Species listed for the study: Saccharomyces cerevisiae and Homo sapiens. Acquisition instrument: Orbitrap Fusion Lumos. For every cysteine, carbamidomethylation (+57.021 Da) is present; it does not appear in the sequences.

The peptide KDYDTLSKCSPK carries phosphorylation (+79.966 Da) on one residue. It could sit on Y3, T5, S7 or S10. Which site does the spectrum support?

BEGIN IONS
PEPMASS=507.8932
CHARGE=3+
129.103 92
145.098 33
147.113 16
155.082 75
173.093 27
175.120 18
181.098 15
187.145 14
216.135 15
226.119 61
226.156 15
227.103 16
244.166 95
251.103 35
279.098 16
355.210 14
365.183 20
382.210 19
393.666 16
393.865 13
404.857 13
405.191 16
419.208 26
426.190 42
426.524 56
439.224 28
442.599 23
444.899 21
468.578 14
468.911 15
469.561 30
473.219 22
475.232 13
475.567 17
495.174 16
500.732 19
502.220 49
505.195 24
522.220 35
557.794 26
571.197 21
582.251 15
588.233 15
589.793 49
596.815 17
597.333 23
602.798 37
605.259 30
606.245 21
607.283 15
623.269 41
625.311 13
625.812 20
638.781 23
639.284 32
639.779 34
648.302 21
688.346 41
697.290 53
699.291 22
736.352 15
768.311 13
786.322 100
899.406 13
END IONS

The ions y4 at 571.197 and y5 at 699.291 fit S10 and not S7. There is a fit between b5 at 623.269, y5 at 699.291 and y6 at 786.322 and S10, and none between b5 at 623.269, y5 at 699.291 and y6 at 786.322 and T5. On the basis of b4 at 522.220, b5 at 623.269 and y6 at 786.322, the site that fits is S10, not Y3. The position is S10, as in KDYDTLSKCS(ph)PK.

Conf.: 0.99
Explained peaks: 129.103: y1-H2O; 147.113: y1; 216.135: a2; 226.119: b2-H2O; 226.156: y2-H2O; 227.103: b2-NH3; 244.166: y2; 251.103: internal DY-CO; 279.098: internal DY; 393.666: y6(2+); 473.219: y4-H3PO4; 475.232: prec-H3PO4(3+); 475.567: prec-H3PO4(3+) M+1; 495.174: internal DYDT; 500.732: y8(2+); 502.220: prec-NH3(3+); 505.195: b4-NH3; 522.220: b4; 571.197: y4; 605.259: b5-H2O; 606.245: b5-NH3; 623.269: b5; 648.302: y11-H3PO4(2+); 688.346: y6-H3PO4; 697.290: y11(2+); 699.291: y5; 736.352: b6; 768.311: y6-H2O; 786.322: y6; 899.406: y7